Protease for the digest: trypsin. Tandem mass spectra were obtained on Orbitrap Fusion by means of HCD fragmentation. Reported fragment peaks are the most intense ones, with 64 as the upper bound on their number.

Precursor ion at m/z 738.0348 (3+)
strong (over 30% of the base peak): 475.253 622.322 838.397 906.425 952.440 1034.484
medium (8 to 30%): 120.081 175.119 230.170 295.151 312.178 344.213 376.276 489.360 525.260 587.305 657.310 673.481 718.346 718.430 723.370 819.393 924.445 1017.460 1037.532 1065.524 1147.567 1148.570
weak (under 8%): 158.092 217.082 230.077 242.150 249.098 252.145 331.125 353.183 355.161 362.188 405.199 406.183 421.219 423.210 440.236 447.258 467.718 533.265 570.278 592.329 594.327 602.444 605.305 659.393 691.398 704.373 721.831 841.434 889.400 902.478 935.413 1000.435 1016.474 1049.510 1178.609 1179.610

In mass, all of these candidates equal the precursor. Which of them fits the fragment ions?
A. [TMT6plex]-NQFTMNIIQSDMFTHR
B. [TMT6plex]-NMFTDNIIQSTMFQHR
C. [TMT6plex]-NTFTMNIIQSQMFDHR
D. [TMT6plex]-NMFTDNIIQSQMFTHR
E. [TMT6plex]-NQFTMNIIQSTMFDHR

B, that is, [TMT6plex]-NMFTDNIIQSTMFQHR. Count of matched b and y ions: 3 for A, 17 for B, 4 for C, 14 for D and 3 for E.

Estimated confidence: almost certain
Ions assigned: {"imm F": 120.081, "y1-NH3": 158.092, "y1": 175.119, "internal-TD": 217.082, "internal-DN": 230.077, "intact tag": 230.170, "internal-IQ": 242.150, "y2-NH3": 295.151, "y2": 312.178, "internal-TDN": 331.125, "b1": 344.213, "y3-NH3": 423.210, "y3": 440.236, "a2": 447.258, "b2": 475.253, "y4-NH3": 570.278, "y4": 587.305, "a3": 594.327, "b3": 622.322, "y5": 718.346, "b4": 723.370, "y6": 819.393, "b5": 838.397, "y7-NH3": 889.400, "y7": 906.425, "a6": 924.445, "b6-NH3": 935.413, "b6": 952.440, "y8-H2O": 1016.474, "y8-NH3": 1017.460, "y8": 1034.484, "a7": 1037.532, "b7": 1065.524, "y9": 1147.567, "y9 13C": 1148.570, "b8": 1178.609, "b8 13C": 1179.610}